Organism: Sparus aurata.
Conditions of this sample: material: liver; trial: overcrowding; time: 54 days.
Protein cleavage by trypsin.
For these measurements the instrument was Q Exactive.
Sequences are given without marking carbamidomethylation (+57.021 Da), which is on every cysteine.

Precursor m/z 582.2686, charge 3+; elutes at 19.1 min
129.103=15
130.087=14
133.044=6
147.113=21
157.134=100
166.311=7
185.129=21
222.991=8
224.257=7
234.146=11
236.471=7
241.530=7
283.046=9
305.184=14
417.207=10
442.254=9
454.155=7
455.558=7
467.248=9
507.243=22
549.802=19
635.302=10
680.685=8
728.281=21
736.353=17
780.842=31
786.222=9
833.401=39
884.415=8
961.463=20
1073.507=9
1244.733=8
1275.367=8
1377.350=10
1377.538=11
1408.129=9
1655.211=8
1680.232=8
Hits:
- AISCSHQGAPTQSDASK 99%
Modified residues: only the fixed ones
Molecular formula: C69H113N23O28S
Calculated mass: 1743.7846 Da
Error: -0.4 ppm
Share of listed intensity explained: 62%
Species: Sparus aurata
Residues the ladder does not order: A1-I2, S3-Q7, G8-A9, S13-D14
Peaks accounted for:
mz,ion
147.11,y(1)
234.15,y(2)
305.18,y(3)
507.24,y(5)
635.30,y(6)
736.35,y(7)
833.40,y(8)
417.21,y(8)(2+)
961.46,y(10)
780.84,y(15)(2+)
185.13,b(2)
129.10,y(1)-H2O
130.09,y(1)-NH3
157.13,a(2)
133.04,imm(C(cam))